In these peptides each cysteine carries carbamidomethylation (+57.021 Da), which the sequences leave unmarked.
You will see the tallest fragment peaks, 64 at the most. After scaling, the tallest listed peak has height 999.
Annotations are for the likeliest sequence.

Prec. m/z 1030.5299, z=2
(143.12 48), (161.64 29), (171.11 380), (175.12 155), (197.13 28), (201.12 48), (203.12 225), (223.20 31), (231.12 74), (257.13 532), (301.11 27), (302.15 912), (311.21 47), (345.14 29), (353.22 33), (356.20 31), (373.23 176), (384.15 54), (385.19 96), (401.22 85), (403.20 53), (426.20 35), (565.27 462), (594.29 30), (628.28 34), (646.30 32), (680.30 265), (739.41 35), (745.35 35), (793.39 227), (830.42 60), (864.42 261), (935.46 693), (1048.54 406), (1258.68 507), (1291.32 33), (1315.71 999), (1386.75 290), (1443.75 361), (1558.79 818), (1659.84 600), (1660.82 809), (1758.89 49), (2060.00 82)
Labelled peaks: 175.12 -> y1+ | 565.27 -> y4+ | 680.30 -> y5+ | 793.39 -> y6+ | 864.42 -> y7+ | 935.46 -> y8+ | 1048.54 -> y9+ | 1258.68 -> y11+ | 1315.71 -> y12+ | 1386.75 -> y13+ | 1443.75 -> y14+ | 1558.79 -> y15+ | 1659.84 -> y16+ | 830.42 -> y16++ | 1758.89 -> y17+ | 171.11 -> b2+ | 302.15 -> b3+ | 401.22 -> b4+ | 745.35 -> b8+ | 143.12 -> a2+ | 373.23 -> a4+ | 201.12 -> internal VT | 203.12 -> internal MV-CO | 231.12 -> internal MV | 403.20 -> internal AMVT
Peptide matches:
1. VAMVTN[Deamidated]GAGPIIAAIDNFER: 0.99
PTMs: deamidation on N6; Elemental formula: C90H146N24O29S; Precursor mass error: +2.1 ppm; Share of listed intensity explained: 80%; Backbone bonds with an ion: 15 of 19; Protein's organism: Nitrososphaera viennensis; Precursor neutral mass: 2059.045 Da

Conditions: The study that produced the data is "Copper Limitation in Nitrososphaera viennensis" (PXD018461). The biological source of the sample is Nitrososphaera viennensis EN76. Conditions of this sample: strain: EN76; material: cells; treatment: copper limitation (TETA chelator); time: 13 days; extract: TRIzol protein extract. Digestion protease: trypsin. What were the spectra measured on? Q Exactive Plus. Fragment m/z values are singly charged equivalents where a charge could be assigned, and as recorded otherwise.